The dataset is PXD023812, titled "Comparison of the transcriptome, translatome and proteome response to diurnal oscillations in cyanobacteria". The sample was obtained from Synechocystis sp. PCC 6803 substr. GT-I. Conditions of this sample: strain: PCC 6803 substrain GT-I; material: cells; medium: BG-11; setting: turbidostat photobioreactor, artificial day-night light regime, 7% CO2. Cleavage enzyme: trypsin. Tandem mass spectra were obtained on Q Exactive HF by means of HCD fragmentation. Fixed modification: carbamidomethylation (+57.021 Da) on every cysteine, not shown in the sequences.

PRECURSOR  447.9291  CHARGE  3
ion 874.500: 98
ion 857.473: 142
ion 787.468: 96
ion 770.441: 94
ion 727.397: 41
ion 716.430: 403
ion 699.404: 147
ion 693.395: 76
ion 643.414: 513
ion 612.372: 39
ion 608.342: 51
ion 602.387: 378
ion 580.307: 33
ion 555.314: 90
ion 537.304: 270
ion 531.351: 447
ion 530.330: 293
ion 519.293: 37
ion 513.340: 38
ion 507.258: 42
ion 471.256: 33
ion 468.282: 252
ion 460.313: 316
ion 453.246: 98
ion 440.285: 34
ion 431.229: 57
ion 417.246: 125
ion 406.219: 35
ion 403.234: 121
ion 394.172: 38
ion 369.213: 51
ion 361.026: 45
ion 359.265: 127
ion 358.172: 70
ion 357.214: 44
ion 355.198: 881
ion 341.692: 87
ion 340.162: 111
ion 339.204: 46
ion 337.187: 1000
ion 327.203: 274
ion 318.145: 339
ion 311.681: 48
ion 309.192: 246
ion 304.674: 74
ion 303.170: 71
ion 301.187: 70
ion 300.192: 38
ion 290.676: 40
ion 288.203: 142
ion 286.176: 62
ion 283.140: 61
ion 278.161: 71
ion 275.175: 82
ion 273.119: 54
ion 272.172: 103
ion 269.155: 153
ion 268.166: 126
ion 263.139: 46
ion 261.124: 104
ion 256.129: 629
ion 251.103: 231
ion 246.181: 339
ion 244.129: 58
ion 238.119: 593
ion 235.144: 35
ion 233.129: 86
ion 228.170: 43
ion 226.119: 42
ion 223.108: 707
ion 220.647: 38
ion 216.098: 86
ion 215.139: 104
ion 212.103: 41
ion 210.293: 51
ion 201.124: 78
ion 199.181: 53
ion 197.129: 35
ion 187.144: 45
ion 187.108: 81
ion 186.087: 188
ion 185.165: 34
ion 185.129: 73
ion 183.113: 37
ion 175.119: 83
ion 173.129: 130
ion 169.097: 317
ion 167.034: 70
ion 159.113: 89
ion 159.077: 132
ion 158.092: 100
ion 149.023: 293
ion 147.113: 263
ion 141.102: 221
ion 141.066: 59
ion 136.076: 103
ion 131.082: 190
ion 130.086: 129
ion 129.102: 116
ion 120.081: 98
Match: (+26)-AASVISANAATIVK (probable, 90%)
PTMs: an acetaldehyde adduct on the N-terminus
Mass error: -0.7 ppm
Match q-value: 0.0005
From protein: Allophycocyanin beta chain (apcB, Q01952)
Location: 40-53
Protein's organism: Synechocystis sp.
Neutral mass: 1340.765 Da
What each peak is: 147.113 (y1 +K), 246.181 (y2 +V), 359.265 (y3 +I), 460.313 (y4 +T), 531.351 (y5 +A), 602.387 (y6 +A), 716.430 (y7 +N), 787.468 (y8 +A), 874.500 (y9 +S), 169.097 (b2 +(+26)-AA), 256.129 (b3 +S), 355.198 (b4 +V), 468.282 (b5 +I), 555.314 (b6 +S), 129.102 (y1-H2O), 130.086 (y1-NH3), 228.170 (y2-H2O), 513.340 (y5-H2O), 699.404 (y7-NH3), 770.441 (y8-NH3), 857.473 (y9-NH3), 238.119 (b3-H2O), 337.187 (b4-H2O), 537.304 (b6-H2O), 608.342 (b7-H2O), 141.102 (a2), 327.203 (a4), 440.285 (a5), 131.082 (internal AS-CO), 141.066 (internal AS-H2O), 158.092 (internal AN-CO), 159.077 (internal AS), 159.113 (internal SV-CO), 173.129 (internal IS-CO), 183.113 (internal IS-H2O), 186.087 (internal AN), 187.108 (internal SV), 187.144 (internal TI-CO), 197.129 (internal TI-H2O), 201.124 (internal IS), 215.139 (internal TI), 226.119 (internal AAT-H2O), 244.129 (internal AAT), 268.166 (internal ATI-H2O), 273.119 (internal SAN), 286.176 (internal ATI), 300.192 (internal SVI), 357.214 (internal AATI), 358.172 (internal NAAT)